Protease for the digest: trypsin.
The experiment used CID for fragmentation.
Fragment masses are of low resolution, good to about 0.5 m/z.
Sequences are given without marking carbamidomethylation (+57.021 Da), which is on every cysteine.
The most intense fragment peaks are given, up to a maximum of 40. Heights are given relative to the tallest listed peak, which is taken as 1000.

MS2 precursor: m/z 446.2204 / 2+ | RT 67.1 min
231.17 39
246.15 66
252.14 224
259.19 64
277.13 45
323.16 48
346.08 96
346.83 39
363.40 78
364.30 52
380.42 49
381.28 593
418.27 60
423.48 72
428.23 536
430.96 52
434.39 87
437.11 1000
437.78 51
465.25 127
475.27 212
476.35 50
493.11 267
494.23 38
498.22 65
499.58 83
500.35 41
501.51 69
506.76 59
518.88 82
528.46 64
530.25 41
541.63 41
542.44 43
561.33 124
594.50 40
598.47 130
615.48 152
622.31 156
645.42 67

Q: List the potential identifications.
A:
* EFSFEPK(+8) (98%)

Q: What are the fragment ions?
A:
y2	252.14
y3	381.28
y4	528.46
y5	615.48
b2	277.13
y5-NH3	598.47
b2-H2O	259.19
b3-H2O	346.08
b5-H2O	622.31
prec-H2O 2+	437.11